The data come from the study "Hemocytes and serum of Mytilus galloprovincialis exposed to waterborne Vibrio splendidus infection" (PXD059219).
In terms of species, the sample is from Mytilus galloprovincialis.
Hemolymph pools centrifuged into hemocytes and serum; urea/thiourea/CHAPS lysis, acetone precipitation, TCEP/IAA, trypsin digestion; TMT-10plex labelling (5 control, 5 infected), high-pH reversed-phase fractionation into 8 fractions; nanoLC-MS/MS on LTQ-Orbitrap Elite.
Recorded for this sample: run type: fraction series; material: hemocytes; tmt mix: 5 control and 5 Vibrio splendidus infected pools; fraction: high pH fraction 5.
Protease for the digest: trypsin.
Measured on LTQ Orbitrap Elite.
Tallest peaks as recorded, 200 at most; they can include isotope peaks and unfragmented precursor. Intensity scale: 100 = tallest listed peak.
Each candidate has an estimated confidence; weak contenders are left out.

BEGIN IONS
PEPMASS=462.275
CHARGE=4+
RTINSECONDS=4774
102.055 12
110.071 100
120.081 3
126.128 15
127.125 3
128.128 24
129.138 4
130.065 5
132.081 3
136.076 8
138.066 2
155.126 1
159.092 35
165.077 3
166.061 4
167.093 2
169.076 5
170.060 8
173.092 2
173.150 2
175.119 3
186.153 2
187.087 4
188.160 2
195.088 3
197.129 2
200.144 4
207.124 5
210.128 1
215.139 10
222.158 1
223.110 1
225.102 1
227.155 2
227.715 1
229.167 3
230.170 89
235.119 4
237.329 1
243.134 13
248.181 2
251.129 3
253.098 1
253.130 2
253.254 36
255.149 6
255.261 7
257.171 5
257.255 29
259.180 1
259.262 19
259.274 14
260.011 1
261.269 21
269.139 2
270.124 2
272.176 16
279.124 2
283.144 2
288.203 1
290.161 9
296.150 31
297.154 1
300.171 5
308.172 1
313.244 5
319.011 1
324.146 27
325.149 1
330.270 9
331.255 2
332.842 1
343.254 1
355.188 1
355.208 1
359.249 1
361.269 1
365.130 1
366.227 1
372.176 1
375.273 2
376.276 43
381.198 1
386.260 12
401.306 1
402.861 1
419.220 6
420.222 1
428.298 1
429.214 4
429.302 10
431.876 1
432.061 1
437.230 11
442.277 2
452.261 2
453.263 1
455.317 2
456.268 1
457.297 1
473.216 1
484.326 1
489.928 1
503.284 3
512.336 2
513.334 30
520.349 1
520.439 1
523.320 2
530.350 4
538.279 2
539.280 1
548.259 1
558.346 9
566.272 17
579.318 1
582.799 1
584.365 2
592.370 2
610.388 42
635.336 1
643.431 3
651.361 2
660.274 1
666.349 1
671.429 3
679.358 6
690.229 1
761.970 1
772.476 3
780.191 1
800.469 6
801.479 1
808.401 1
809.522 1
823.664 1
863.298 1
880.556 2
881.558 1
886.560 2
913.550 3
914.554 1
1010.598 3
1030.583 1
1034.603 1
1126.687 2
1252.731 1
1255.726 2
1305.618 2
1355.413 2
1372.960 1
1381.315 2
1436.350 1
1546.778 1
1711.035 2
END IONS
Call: HWLELEAK[TMT6plex]PHK[TMT6plex]
Assignment confidence: 99%
Explained intensity: 62%
Backbone bonds with an ion: 9 of 10
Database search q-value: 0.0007
Source protein: phosphoenolpyruvate carboxykinase (GTP) (MGAL_10B018446, A0A8B6CG53)
Residues: 519-529
Protein's organism: Mytilus galloprovincialis
Precursor neutral mass: 1845.071 Da
Order taken from the database: H1-W2
What each peak is: imm(E) = 102.06; imm(H) = 110.07; tag reporter = 126.13; tag reporter = 127.13; tag reporter = 128.13; tag reporter = 129.14; imm(W) = 159.09; internal PH-CO = 207.12; internal LE-CO = 215.14; whole tag = 230.17; internal PH = 235.12; internal LE = 243.13; y2++ = 257.17; internal WL-CO = 272.18; a2+ = 296.15; a2+ isotope = 297.15; internal WL = 300.17; b2+ = 324.15; b2+ isotope = 325.15; y1-NH3+ = 359.25; internal ELE = 372.18; y1+ = 376.28; internal AK[TMT6plex]-CO = 401.31; b3-H2O+ = 419.22; b3-H2O+ isotope = 420.22; internal WLE = 429.21; internal AK[TMT6plex] = 429.30; b3+ = 437.23; internal K[TMT6plex]P = 455.32; y4++ = 484.33; y2+ = 513.33; a4+ = 538.28; a4+ isotope = 539.28; b4-H2O+ = 548.26; internal EAK[TMT6plex] = 558.35; b4+ = 566.27; y6++ = 584.37; y3+ = 610.39; a5+ = 651.36; internal LEAK[TMT6plex] = 671.43; b5+ = 679.36; y9++ = 761.97; b6+ = 808.40